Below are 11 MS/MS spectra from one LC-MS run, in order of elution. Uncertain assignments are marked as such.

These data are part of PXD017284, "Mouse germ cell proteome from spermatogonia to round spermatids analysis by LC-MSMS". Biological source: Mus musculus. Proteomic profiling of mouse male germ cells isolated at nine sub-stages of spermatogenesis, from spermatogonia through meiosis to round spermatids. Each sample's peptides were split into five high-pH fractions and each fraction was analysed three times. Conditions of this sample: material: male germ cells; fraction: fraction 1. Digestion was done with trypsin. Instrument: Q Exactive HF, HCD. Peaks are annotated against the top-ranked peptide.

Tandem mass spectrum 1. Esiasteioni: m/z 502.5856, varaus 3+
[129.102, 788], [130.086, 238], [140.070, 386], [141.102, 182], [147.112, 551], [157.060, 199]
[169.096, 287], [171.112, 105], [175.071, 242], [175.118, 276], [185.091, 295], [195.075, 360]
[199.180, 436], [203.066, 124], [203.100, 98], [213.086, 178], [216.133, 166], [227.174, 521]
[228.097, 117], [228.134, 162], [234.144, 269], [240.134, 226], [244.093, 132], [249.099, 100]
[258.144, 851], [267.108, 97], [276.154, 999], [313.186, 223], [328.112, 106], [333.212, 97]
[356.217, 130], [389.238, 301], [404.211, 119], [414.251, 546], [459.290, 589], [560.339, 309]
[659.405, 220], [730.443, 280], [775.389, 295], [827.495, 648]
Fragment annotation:
147.112,y1
459.290,y4
560.339,y5
659.405,y6
730.443,y7
827.495,y8
414.251,y8^2+
129.102,y1-18
130.086,y1-17
213.086,b2-18
328.112,b3-18
203.100,a2
240.134,internal-APA
313.186,internal-PSK
Assignment: ETDSSSAPAVTPSKK selected as M+1
Reliability: highly likely
Explained intensity: 41%
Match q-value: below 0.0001
Precursor neutral mass: 1504.735 Da (M+1 peak)
Order not shown by the fragments: E1-A7, P12-K14

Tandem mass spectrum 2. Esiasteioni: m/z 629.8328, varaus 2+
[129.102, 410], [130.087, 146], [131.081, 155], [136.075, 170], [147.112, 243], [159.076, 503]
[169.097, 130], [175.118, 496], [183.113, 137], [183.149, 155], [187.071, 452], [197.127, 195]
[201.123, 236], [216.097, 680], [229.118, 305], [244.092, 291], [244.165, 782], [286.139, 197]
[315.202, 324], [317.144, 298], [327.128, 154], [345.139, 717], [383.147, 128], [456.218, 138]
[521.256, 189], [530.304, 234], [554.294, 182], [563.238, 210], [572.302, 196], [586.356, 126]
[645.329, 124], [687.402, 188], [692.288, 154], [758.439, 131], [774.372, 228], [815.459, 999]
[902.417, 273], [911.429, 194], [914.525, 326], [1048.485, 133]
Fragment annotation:
147.112,y1
244.165,y2
315.202,y3
586.356,y6
687.402,y7
758.439,y8
815.459,y9
914.525,y10
159.076,b2
216.097,b3
345.139,b4
129.102,y1-18
130.087,y1-17
327.128,b4-18
131.081,a2
317.144,a4
169.097,internal-AP
187.071,internal-GE
201.123,internal-EV-28
229.118,internal-EV
244.092,internal-GGE
286.139,internal-GEV
Assignment: TGGEVGATSALAPK
Reliability: almost certain
Explained intensity: 69%
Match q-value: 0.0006
Precursor neutral mass: 1257.651 Da
Order not shown by the fragments: T1-G2, S9-L11

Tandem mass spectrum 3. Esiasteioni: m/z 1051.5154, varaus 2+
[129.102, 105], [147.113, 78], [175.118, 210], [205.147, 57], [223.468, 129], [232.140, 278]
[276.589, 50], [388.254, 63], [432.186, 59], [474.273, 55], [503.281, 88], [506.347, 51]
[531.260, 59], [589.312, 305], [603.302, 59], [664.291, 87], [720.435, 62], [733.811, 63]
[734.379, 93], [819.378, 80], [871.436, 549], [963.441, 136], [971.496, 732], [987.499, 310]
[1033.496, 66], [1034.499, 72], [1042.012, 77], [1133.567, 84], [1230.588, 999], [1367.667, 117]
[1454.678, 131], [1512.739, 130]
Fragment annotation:
175.118,y1
232.140,y2
603.302,y5
819.378,y7
963.441,y9
1230.588,y12
1454.678,y14
734.379,b8
871.436,b9
589.312,b13-18^2+
1042.012,precursor-18^2+
Assignment: KGAGLGYSHPGLGSSEEIEGR selected as M+1
Reliability: highly likely
Explained intensity: 54%
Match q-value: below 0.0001
Precursor neutral mass: 2101.016 Da (M+1 peak)
Order not shown by the fragments: K1-Y7, P10-L12, G13-S14, S15-E16, E17-E19

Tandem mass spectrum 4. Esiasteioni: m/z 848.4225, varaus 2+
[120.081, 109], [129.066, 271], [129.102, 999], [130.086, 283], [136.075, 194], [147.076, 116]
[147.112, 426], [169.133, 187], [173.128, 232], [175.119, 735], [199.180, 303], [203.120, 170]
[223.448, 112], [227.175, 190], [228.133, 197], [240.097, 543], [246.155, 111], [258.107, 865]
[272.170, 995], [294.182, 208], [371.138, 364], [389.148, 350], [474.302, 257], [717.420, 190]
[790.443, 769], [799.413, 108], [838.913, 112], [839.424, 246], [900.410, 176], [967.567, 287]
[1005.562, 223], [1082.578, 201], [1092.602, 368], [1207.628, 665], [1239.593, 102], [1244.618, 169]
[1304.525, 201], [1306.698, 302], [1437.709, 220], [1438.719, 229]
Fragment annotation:
175.119,y1
790.443,y6
1005.562,y8
1092.602,y9
1207.628,y10
1306.698,y11
258.107,b2
389.148,b3
240.097,b2-18
371.138,b3-18
838.913,precursor-18^2+
199.180,internal-LL-28
227.175,internal-LL
136.075,immonium Y
Assignment: EQMVDSSKPELLYR selected as M+1
Reliability: almost certain
Explained intensity: 47%
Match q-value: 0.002
Precursor neutral mass: 1694.830 Da (M+1 peak)
Order not shown by the fragments: E1-Q2, S7-K8, P9-Y13

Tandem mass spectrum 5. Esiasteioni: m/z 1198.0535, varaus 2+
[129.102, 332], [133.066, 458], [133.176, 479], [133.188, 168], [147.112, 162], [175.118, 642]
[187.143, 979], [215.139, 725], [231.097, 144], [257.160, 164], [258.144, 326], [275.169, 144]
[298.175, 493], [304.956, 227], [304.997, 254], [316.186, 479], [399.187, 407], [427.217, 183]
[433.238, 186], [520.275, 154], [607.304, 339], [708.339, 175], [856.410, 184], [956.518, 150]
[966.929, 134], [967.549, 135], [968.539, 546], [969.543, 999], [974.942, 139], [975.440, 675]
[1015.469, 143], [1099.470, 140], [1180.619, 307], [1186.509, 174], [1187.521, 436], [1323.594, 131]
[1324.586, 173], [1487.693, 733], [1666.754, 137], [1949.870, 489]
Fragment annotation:
147.112,y1
275.169,y2
433.238,y4
520.275,y5
607.304,y6
708.339,y7
1099.470,y10
1186.509,y11
1323.594,y12
1949.870,y18
975.440,y18^2+
215.139,b2
316.186,b3
129.102,y1-18
257.160,y2-18
258.144,y2-17
966.929,y18-17^2+
298.175,b3-18
427.217,b4-18
187.143,a2
231.097,internal-TE
399.187,internal-PSVD
1187.521,y11 isotope
1324.586,y12 isotope
Assignment: TLTEPSVDLN(+0.98)HSEDFTSSSAQK selected as M+1
Reliability: more likely than not
Next best: TLTEPSVDLNHSEDFTSSSAQK selected as M+2 (less likely)
A deamidated peptide is hard to tell from a heavier isotope of the unmodified one.
Precursor neutral mass: 2394.092 Da (M+1 peak)

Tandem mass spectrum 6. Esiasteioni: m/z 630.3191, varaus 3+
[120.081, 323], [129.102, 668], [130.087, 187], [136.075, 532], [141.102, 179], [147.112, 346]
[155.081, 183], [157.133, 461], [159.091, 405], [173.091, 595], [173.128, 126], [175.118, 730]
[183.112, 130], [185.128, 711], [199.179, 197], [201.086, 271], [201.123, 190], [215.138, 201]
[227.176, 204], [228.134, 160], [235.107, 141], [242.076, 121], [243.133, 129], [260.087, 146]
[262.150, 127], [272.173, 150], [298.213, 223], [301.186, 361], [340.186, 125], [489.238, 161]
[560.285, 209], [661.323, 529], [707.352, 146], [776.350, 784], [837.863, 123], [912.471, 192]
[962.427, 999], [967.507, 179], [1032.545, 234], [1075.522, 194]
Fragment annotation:
147.112,y1
707.352,y7
967.507,y9
201.086,b2
129.102,y1-18
130.087,y1-17
201.123,y2-17
301.186,y3-18
173.091,a2
340.186,internal-PEL
120.081,immonium F
Assignment: AEDGPPELLFIHGGHTAK
Reliability: about even
Precursor neutral mass: 1887.935 Da

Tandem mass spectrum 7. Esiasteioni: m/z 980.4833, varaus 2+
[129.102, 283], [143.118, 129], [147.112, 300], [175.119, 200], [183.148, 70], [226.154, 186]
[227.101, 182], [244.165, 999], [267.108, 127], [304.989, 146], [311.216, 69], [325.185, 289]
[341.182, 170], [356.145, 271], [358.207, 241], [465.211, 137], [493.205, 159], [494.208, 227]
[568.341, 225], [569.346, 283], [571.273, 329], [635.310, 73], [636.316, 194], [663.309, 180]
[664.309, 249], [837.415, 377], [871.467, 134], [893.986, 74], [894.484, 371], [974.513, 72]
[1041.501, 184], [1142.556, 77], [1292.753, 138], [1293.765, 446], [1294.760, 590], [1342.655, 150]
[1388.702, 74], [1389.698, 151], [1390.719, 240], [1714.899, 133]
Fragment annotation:
175.119,y1
571.273,y5
1041.501,y9
1142.556,y10
1342.655,y12
837.415,y15^2+
1388.702,b13
143.118,a2
1389.698,b13 isotope
Assignment: GIDPPHSLTPEMIPPSDR selected as M+1
Reliability: highly likely
Explained intensity: 19%
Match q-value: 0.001
Precursor neutral mass: 1958.952 Da (M+1 peak)
Order not shown by the fragments: G1-D3, P4-H6, S7-L8, P10-I13, P14-D17

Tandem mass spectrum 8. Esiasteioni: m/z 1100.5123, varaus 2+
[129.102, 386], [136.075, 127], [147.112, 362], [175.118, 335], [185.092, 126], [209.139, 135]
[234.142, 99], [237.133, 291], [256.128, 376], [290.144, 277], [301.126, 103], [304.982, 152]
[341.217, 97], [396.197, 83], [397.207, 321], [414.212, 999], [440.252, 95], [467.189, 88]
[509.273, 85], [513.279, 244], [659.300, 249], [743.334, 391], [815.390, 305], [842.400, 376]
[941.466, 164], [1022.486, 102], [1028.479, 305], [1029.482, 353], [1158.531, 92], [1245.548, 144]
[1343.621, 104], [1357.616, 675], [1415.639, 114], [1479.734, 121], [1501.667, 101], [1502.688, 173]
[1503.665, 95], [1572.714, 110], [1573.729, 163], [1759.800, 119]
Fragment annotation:
147.112,y1
234.142,y2
397.207,y3
659.300,y5
815.390,y7
1029.482,y9
1357.616,y13
414.212,b3
513.279,b4
743.334,b6
842.400,b7
129.102,y1-18
396.197,b3-18
185.092,internal-PS
209.139,internal-HV-28
237.133,internal-HV
301.126,internal-YH
467.189,internal-HVDD
136.075,immonium Y
Assignment: IYHVDDVPSGSVDGVFDYSK selected as M+1
Reliability: almost certain
Explained intensity: 63%
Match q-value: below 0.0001
Precursor neutral mass: 2199.010 Da (M+1 peak)
Order not shown by the fragments: I1-H3, P8-S11, V12-D13, G14-V15, F16-D17

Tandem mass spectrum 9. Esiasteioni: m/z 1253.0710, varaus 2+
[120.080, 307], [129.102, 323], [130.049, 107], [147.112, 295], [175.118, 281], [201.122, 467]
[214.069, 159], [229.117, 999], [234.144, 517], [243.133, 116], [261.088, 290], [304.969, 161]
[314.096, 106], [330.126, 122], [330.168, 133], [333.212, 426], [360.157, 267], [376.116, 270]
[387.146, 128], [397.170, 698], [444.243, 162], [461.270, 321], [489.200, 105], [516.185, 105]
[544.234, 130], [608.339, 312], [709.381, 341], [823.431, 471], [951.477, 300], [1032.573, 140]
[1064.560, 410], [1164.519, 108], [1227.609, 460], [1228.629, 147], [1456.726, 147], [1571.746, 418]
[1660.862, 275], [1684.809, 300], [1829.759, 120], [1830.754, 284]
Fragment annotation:
147.112,y1
234.144,y2
333.212,y3
461.270,y4
608.339,y5
709.381,y6
823.431,y7
951.477,y8
1064.560,y9
1227.609,y10
1456.726,y12
1571.746,y13
229.117,b2
360.157,b3
489.200,b4
129.102,y1-18
444.243,y4-17
201.122,a2
243.133,internal-EL
261.088,internal-EM
376.116,internal-MED
120.080,immonium F
Assignment: VEMEDSELDTQYLQNTFQVSK selected as M+1
Reliability: almost certain
Explained intensity: 69%
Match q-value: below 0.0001
Precursor neutral mass: 2504.127 Da (M+1 peak)
Order not shown by the fragments: V1-E2, D5-L8, T10-Q11

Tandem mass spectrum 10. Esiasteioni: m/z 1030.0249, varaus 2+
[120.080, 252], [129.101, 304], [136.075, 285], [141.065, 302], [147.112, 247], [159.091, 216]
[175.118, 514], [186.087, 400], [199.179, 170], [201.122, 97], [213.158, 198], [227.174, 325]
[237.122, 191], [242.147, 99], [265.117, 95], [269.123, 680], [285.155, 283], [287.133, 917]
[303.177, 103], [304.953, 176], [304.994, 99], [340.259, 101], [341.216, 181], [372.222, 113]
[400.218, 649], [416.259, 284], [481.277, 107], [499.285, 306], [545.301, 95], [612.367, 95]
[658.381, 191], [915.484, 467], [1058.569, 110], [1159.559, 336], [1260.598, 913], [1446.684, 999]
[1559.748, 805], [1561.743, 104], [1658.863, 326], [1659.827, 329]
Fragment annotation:
175.118,y1
303.177,y2
416.259,y3
545.301,y4
658.381,y5
915.484,y7
1159.559,y9
1260.598,y10
1446.684,y11
1559.748,y12
287.133,b3
400.218,b4
499.285,b5
612.367,b6
141.065,b2-18
269.123,b3-18
481.277,b5-18
372.222,a4
213.158,internal-IV
242.147,internal-QI
341.216,internal-QIV
159.091,immonium W
Assignment: GTQIVLWTEDQELELQR selected as M+1
Reliability: almost certain
Explained intensity: 69%
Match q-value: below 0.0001
Precursor neutral mass: 2058.035 Da (M+1 peak)
Order not shown by the fragments: G1-Q3, E9-D10, Q11-E12

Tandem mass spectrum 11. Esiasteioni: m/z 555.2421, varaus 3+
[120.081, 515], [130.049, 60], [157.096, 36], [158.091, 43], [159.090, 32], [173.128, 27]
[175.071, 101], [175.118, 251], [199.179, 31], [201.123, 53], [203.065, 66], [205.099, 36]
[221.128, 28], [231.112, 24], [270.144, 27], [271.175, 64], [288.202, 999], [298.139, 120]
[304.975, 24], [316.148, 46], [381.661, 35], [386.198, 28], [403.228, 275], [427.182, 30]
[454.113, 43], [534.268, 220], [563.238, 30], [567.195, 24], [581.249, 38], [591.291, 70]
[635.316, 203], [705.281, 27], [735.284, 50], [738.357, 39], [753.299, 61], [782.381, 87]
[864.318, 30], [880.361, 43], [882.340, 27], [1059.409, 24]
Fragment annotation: none made
Assignment: none found
Precursor neutral mass: 1662.704 Da